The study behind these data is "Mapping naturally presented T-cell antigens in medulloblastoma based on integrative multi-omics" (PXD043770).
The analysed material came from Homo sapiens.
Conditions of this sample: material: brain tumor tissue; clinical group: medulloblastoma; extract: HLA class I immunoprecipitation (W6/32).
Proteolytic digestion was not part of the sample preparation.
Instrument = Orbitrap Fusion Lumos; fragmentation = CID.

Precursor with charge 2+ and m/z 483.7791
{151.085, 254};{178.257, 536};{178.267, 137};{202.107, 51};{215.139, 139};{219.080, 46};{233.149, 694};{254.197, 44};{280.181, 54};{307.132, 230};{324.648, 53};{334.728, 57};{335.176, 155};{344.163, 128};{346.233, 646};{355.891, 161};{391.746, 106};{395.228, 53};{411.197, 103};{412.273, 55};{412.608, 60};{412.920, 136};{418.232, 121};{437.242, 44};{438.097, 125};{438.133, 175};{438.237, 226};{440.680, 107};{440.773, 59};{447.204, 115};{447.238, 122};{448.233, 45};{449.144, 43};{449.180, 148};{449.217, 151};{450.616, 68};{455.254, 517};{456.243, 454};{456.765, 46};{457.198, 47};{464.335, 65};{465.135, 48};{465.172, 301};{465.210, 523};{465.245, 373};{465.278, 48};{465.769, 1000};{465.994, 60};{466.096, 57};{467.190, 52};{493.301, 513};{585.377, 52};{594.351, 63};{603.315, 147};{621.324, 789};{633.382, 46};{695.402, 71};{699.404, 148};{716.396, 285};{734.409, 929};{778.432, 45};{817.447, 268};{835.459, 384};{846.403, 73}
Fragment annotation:
233.15,y2
346.23,y3
493.30,y4
594.35,y5
695.40,y6
621.32,b6
734.41,b7
835.46,b8
215.14,y2-H2O
778.43,y7-H2O
456.24,b5-H2O
603.32,b6-H2O
716.40,b7-H2O
817.45,b8-H2O
Top candidate: VATTTFITL
Match confidence: 0.99
Modifications: none; Chemical formula: C45H75N9O14; Theoretical neutral mass: 965.5433 Da; Intensity explained: 42%; Bonds covered: 6 of 8; Protein's organism: Homo sapiens